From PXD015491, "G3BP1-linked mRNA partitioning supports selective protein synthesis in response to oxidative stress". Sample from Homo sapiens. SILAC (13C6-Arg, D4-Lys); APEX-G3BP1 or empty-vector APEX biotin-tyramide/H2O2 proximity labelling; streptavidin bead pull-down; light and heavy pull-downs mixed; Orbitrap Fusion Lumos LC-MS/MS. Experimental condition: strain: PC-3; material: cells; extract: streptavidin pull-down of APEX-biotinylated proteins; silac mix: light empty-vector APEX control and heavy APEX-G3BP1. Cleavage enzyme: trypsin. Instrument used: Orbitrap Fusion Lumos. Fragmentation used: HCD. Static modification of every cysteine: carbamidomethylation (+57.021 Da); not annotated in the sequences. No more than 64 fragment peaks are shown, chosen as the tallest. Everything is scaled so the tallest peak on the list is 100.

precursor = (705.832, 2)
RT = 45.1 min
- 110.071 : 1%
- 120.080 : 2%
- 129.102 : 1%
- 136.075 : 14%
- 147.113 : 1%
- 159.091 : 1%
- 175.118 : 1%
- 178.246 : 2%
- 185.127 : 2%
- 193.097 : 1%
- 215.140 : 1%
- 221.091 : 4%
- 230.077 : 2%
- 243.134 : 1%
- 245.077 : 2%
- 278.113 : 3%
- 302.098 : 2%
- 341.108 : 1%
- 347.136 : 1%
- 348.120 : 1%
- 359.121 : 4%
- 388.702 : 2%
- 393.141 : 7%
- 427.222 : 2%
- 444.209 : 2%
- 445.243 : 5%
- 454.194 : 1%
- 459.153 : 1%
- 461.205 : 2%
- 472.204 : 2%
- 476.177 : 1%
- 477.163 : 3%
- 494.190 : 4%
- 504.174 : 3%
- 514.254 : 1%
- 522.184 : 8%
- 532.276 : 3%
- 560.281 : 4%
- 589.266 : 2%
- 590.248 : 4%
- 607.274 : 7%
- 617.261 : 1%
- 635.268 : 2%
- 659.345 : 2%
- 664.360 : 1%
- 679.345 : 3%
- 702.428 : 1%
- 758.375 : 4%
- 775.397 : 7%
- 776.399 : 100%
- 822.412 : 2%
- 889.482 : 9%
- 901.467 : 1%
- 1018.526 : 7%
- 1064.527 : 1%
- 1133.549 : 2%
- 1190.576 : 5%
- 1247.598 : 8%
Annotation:
mz,ion
185.127,y1 +R[Label:13C(6)15N(4)]
445.243,y3 +PY
532.276,y4 +S
679.345,y5 +F
776.399,y6 +P
388.702,y6++
889.482,y7 +I
1018.526,y8 +E
1133.549,y9 +D
1190.576,y10 +G
1247.598,y11 +G
221.091,b2 +YG
278.113,b3 +G
393.141,b4 +D
522.184,b5 +E
635.268,b6 +I
504.174,b5-H2O
617.261,b6-H2O
193.097,a2
494.190,a5
607.274,a6
215.140,internal EI-CO
230.077,internal GGD
243.134,internal EI
245.077,internal DE
302.098,internal GDE
359.121,internal GGDE
120.080,imm F
136.075,imm Y
Rank 1: YGGDEIPFSPYR[Label:13C(6)15N(4)] [99%]
PTMs: a heavy SILAC label on R12
Chemical formula: C59[13C]6H89N11[15N]4O20
Explained intensity: 79%
Backbone bonds with an ion: 10 of 11
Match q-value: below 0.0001
From protein: Filamin-A (FLNA, P21333)
Taxon: Homo sapiens
Order taken from the database: P10-Y11